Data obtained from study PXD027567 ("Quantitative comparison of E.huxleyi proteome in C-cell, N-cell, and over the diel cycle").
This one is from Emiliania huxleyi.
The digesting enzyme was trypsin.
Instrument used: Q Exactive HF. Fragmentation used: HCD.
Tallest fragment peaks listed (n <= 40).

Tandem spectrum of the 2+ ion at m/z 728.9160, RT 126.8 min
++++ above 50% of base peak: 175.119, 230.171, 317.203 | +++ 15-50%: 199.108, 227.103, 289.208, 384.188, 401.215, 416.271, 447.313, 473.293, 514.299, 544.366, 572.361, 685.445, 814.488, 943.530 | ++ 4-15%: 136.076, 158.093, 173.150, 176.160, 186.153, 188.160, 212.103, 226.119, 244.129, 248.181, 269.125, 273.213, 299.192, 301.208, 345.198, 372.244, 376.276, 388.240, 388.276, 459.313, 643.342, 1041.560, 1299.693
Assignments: 175.119 is y1, 401.215 is y3, 514.299 is y4, 643.342 is y5, 1041.560 is y9, 317.203 is b1, 416.271 is b2, 473.293 is b3, 572.361 is b4, 685.445 is b5, 814.488 is b6, 943.530 is b7, 158.093 is y1-NH3, 384.188 is y3-NH3, 289.208 is a1, 388.276 is a2, 544.366 is a4, 199.108 is int(PE-CO), 227.103 is int(PE), 230.171 is intact tag
Top candidate: [+229.1629]-SVGVIEELPER - 0.99
Modified residues: a TMT 6/10/11-plex tag on the N-terminus
Monoisotopic mass: 1455.8136 Da
Backbone bonds with an ion: 9 of 10
Species: Emiliania huxleyi
Residues the ladder does not order: P9-E10